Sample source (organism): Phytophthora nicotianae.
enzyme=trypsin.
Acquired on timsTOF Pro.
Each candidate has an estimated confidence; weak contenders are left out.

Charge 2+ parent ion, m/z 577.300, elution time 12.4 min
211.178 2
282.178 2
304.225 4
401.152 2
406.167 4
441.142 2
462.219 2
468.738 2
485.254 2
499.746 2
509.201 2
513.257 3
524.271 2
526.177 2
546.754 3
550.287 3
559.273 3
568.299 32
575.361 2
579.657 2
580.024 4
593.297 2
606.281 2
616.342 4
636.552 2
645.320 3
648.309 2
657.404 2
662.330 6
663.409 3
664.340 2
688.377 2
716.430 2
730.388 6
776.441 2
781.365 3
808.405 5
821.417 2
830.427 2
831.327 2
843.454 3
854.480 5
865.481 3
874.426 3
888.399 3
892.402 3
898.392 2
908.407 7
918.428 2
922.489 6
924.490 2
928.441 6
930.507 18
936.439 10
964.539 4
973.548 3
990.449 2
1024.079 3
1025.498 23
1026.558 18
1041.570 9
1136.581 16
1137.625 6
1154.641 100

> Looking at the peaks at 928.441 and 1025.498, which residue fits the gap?
Observed difference: 97.057. Matching residue: proline (P). Residue mass: 97.053.

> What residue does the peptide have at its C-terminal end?
Lysine, symbol K.

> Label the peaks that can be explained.
y4	462.219
y7	781.365
y8	928.441
y9	1025.498
y9 2+	513.257
b7	821.417
b8	936.439
b8-H2O	918.428
b9-NH3	990.449
precursor-H2O 2+	568.299

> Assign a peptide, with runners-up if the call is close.
KPFFTAEDAK (0.99)

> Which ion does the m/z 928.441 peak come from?
m/z: 928.441 | Ion: y8 | Description: the last 8 residues (FFTAEDAK), charge 1+

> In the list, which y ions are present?
y4, y7, y8 and y9.

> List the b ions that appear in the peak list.
b7 and b8.